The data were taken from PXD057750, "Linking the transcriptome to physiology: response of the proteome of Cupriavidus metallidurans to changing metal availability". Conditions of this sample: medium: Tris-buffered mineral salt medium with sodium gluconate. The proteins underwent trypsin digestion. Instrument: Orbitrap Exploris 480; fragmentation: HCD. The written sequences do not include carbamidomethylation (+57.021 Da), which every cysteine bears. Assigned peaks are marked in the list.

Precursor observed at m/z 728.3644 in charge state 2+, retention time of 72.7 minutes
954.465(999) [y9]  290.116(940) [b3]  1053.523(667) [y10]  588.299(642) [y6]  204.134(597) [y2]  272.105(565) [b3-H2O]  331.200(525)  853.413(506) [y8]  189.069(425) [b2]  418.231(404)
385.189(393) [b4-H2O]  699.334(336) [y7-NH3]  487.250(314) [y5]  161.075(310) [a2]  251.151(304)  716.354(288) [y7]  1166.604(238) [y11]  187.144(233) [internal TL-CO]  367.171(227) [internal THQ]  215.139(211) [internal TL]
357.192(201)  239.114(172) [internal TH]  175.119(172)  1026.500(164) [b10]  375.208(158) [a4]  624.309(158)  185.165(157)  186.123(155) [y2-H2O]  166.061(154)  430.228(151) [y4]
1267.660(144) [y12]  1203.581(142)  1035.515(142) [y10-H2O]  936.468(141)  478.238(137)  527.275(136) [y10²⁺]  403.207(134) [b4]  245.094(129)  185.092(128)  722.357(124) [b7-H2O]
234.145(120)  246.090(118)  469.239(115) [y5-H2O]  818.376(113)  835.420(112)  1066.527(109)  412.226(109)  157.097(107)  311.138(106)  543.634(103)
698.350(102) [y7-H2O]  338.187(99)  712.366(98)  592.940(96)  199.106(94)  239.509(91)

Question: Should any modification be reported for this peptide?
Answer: The answer is no.

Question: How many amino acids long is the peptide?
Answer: 14 amino acid residues.

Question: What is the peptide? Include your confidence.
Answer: GMTLVTHQTGPEGK
Match confidence: 99%

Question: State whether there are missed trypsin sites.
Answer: Zero missed sites.

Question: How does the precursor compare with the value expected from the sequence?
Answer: Since the calculated m/z is 728.3667, the error works out to -3.1 ppm.

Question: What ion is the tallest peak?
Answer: That peak, m/z 954.465, is y9: the last 9 residues (THQTGPEGK), charge 1+.

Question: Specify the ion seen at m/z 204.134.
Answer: The peak at m/z 204.134 is the ion y2, which here means the last 2 residues (GK), charge 1+.